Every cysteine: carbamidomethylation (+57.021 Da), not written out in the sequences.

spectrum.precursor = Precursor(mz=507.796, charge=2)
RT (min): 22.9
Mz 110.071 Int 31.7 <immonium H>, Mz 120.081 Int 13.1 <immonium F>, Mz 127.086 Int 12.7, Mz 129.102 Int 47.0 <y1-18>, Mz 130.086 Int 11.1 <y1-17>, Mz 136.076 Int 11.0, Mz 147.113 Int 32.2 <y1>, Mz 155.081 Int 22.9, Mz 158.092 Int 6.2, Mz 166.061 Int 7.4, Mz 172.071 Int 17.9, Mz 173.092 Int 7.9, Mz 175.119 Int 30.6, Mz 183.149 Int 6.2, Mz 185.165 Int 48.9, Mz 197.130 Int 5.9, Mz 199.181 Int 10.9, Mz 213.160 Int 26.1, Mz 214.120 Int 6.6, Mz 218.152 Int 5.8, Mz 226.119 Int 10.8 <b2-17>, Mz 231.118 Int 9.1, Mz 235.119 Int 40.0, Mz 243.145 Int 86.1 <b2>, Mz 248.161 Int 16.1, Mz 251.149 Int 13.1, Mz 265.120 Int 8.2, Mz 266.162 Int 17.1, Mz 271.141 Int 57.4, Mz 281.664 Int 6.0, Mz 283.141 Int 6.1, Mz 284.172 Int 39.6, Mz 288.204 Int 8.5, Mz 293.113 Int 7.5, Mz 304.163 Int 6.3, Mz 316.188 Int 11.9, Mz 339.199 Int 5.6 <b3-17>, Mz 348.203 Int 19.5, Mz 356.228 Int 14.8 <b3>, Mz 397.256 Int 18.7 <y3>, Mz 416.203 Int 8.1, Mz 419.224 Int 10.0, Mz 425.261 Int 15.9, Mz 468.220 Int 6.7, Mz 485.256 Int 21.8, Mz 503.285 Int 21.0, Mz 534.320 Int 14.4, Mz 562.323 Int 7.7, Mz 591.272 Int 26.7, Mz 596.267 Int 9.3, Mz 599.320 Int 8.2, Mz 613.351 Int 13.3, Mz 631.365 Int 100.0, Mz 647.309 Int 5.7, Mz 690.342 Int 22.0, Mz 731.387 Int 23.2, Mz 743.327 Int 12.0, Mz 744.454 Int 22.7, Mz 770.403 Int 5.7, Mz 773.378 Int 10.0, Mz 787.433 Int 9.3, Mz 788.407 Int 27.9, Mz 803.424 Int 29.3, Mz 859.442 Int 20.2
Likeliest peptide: NKLFDHLK, probability 0.55
Neutral mass: 1013.577 Da

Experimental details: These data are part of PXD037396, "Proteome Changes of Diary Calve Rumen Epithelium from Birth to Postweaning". Material from Bos taurus was analysed. The enzyme used for digestion was trypsin. Mass spectrometer: Q Exactive HF. Fragmentation method: HCD.